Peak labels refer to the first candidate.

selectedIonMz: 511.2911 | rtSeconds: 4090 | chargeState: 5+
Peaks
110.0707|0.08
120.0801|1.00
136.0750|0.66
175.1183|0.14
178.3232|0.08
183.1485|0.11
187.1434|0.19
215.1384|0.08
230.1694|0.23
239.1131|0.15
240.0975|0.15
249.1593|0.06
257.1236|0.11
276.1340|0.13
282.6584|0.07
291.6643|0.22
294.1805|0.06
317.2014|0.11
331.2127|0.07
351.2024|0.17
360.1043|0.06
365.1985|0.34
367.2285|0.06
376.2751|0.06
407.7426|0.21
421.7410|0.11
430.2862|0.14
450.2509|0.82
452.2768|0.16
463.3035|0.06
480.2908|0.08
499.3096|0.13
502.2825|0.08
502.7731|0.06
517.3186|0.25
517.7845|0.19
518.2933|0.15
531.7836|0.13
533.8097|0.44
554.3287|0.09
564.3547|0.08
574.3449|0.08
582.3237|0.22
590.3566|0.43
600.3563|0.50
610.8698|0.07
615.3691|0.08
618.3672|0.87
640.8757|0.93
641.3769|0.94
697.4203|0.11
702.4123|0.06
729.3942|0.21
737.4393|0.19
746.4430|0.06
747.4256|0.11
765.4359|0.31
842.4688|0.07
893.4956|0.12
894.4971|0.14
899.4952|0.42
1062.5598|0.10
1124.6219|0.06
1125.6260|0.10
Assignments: 175.1183 is y1, 331.2127 is y3^2, 452.2768 is y5^2, 533.8097 is y6^2, 590.3566 is y7^2, 640.8757 is y8^2, 697.4203 is y9^2, 367.2285 is b1, 582.3237 is b3, 291.6643 is b3^2, 729.3942 is b4, 365.1985 is b4^2, 842.4688 is b5, 421.7410 is b5^2, 899.4952 is b6, 450.2509 is b6^2, 1062.5598 is b7, 531.7836 is b7^2, 737.4393 is y10-17^2, 282.6584 is b3-18^2, 554.3287 is a3, 187.1434 is internal-IT-28, 215.1384 is internal-IT, 276.1340 is internal-QF, 110.0707 is imm. H, 120.0801 is imm. F, 136.0750 is imm. Y, 230.1694 is tag ion, 641.3769 is y8^2 13C
Peptide call: [TMT6plex]-HSQFIGYPITLYLEK[TMT6plex]ER, probability 65%; else [TMT6plex]-HSQFLGYPITLYLEK[TMT6plex]ER, probability 35%
Leucine and isoleucine cannot be told apart here.

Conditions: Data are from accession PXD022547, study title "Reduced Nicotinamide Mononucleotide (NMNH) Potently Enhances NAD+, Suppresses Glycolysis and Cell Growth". This sample is of Homo sapiens origin. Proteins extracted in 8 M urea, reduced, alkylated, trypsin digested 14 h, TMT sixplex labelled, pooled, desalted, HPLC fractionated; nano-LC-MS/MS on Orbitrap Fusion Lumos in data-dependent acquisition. Conditions of this sample: material: cultured cells. The digesting enzyme was trypsin. Instrument: Orbitrap Fusion Lumos; fragmentation: HCD.